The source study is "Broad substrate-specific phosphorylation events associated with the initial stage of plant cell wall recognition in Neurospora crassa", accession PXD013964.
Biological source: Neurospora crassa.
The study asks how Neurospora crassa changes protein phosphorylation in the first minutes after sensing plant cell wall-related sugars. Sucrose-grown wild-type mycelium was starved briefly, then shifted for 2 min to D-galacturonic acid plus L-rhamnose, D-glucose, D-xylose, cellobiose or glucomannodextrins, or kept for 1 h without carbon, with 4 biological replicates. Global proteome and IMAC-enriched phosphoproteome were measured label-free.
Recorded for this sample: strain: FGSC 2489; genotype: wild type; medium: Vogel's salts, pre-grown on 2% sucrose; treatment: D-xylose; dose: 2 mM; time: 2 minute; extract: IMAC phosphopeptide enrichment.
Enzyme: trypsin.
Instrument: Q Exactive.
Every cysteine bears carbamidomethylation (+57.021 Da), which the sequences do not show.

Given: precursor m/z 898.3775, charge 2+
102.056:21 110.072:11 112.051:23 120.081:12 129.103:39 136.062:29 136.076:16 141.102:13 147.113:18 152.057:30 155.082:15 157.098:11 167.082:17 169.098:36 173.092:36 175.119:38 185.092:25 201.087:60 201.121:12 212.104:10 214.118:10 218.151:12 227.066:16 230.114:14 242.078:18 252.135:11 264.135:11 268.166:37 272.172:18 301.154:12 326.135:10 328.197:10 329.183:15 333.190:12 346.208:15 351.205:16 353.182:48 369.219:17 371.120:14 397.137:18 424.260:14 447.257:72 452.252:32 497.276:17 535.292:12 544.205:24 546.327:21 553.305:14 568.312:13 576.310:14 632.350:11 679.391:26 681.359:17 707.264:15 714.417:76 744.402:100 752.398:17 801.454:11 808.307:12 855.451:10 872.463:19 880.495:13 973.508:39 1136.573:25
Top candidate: TS(+79.97)DEFYTQPASSLNR
Estimated probability: 50%
Competing matches: T(+79.97)SDEFYTQPASSLNR, probability 40%
Source protein: DUF8035 domain-containing protein (NCU08334, Q7SGS8)
Neutral mass: 1794.740 Da
Peaks accounted for, taking the likeliest candidate: 175.119 -> y(1), 576.310 -> y(5), 744.402 -> y(7), 872.463 -> y(8), 973.508 -> y(9), 1136.573 -> y(10), 102.056 -> immonium E, 120.081 -> immonium F, 136.076 -> immonium Y